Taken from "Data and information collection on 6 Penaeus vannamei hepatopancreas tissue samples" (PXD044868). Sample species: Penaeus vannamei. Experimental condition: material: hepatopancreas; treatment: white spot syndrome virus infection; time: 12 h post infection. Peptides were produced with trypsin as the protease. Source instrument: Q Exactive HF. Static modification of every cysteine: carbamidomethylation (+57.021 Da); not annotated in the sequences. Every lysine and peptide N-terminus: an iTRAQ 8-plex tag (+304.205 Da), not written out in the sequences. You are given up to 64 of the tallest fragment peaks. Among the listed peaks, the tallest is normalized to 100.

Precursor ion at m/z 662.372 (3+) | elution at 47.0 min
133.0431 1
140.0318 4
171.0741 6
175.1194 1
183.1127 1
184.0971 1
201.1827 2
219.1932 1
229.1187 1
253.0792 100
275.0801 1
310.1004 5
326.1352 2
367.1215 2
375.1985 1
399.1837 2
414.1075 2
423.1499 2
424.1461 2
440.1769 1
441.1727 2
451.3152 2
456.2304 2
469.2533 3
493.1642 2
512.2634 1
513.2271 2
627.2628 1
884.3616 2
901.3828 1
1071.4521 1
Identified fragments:
y1 +R 175.12
y4 +HSG 456.23
y8++ 469.25
Likeliest peptide: GILTIMDLRPDHSGR (60%)
Observed mass: 1984.094 Da